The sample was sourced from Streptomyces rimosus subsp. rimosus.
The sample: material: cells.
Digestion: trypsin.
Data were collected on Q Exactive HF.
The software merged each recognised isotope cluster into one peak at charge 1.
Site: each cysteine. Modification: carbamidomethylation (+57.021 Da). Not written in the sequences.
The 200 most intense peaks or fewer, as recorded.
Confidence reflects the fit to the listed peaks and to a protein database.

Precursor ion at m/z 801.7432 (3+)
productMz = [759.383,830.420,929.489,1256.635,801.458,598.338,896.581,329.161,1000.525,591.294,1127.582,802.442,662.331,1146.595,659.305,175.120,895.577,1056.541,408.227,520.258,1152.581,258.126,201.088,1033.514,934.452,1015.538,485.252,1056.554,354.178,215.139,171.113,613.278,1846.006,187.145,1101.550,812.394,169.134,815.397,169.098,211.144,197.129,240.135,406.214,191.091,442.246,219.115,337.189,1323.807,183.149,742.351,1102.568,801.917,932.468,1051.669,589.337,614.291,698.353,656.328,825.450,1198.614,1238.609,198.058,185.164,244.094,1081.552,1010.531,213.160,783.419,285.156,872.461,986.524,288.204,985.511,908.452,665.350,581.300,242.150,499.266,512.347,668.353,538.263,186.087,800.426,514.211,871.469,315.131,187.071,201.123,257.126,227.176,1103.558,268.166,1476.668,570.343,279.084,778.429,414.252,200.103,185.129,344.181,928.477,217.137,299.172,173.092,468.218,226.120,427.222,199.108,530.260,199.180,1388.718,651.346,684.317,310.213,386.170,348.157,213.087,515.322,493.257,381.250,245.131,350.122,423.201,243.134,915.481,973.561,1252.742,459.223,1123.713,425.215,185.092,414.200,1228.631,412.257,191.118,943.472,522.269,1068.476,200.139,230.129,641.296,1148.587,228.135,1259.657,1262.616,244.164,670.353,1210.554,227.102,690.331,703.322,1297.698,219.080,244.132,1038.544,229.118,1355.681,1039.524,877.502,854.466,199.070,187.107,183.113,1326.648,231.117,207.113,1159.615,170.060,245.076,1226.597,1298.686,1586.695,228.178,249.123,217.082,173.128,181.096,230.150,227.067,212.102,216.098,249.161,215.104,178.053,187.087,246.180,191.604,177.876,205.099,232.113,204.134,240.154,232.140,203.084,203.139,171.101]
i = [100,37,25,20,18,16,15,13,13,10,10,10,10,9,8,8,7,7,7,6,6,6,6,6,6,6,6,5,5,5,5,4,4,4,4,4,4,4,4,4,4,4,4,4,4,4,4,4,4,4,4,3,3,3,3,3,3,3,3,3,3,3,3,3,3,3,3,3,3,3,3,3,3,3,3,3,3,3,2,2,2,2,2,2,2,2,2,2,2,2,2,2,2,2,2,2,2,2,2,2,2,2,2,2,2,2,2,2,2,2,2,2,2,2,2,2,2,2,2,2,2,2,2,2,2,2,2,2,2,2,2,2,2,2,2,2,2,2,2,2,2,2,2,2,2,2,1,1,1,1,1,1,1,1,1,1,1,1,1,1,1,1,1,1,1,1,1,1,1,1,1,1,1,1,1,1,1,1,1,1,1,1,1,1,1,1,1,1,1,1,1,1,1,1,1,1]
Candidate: WAAIGVTTAGGAAEFAVAPAANCVK
How sure: confident
Modifications: only the fixed ones
Elemental formula: C107H167N29O32S
Explained intensity: 48%
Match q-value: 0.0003
Taxon: Streptomyces rimosus
Order taken from the database: W1-A2, T7-A9, V24-K25
Peak assignments: 169.10 int. AP | 171.11 int. IG | 173.09 int. TA | 173.13 int. VT-CO | 183.11 int. VT-H2O | 185.13 int. AI | 186.09 int. AN | 191.12 int. FA-CO | 200.10 int. GAA | 201.09 int. AE | 201.12 int. VT | 219.12 int. FA | 230.13 a2 | 240.14 int. APA | 242.15 int. AIG | 246.18 y2 | 257.13 int. AAN | 258.13 b2 | 268.17 int. VAP | 329.16 b3 | 348.16 int. AEF | 354.18 int. PAAN | 406.21 y3 | 414.25 a4 | 442.25 b4 | 499.27 b5 | 514.21 int. PAANC | 520.26 y4 | 570.34 a6 | 591.29 y5 | 598.34 b6 | 613.28 int. PAANCV | 662.33 y6 | 742.35 y7-NH3 | 759.38 y7 | 830.42 y8 | 871.47 b9 | 929.49 y9 | 985.51 b11 | 1000.53 y10 | 1038.54 b12-H2O | 1056.54 b12 | 1127.58 b13 | 1228.63 a14 | 1238.61 b14-H2O | 1256.64 b14